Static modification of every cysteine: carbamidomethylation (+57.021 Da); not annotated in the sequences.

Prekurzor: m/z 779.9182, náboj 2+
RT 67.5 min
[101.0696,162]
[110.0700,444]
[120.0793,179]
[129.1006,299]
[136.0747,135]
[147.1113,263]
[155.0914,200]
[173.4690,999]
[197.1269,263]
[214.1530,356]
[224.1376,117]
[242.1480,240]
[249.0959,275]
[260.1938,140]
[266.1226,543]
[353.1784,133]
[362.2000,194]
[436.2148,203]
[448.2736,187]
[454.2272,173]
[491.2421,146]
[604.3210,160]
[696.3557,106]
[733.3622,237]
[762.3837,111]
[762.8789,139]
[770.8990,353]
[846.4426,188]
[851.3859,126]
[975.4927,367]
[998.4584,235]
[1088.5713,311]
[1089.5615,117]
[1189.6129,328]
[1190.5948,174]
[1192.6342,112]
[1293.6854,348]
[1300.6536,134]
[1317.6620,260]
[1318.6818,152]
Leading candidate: HQTQIDQFISTLK (0.95)
PTMs: none
Formula: C69H111N19O22
Calculated monoisotopic mass: 1557.8151 Da
Bond coverage: 7 of 12
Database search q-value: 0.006
Species: Labeo rohita
Measured neutral mass: 1557.822 Da
Order not shown by the fragments: H1-Q2, Q4-Q7, S10-T11
Annotated peaks:
imm Q: 101.0696
imm H: 110.0700
imm F: 120.0793
y1-H2O: 129.1006
y1: 147.1113
b2-NH3: 249.0959
y2: 260.1938
b2: 266.1226
y4: 448.2736
p-H2O++: 770.8990
b7: 851.3859
b8: 998.4584
y10: 1192.6342
y11: 1293.6854
Probable second peptide in the scan: QIQTLEIELESQK/2 at m/z 779.92, with b2 242.1480, y3 362.2000, y4 491.2421, y5 604.3210, y6 733.3622, y7 846.4426, y8 975.4927, y9 1088.5713, y10 1189.6129

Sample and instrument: Sample from Labeo rohita. Conditions of this sample: material: intestine tissue; treatment: vehicle (PBS injection); time: 48 hours post infection. Protease for the digest: trypsin. Peptides were fragmented with HCD and the spectra were recorded on Orbitrap Fusion.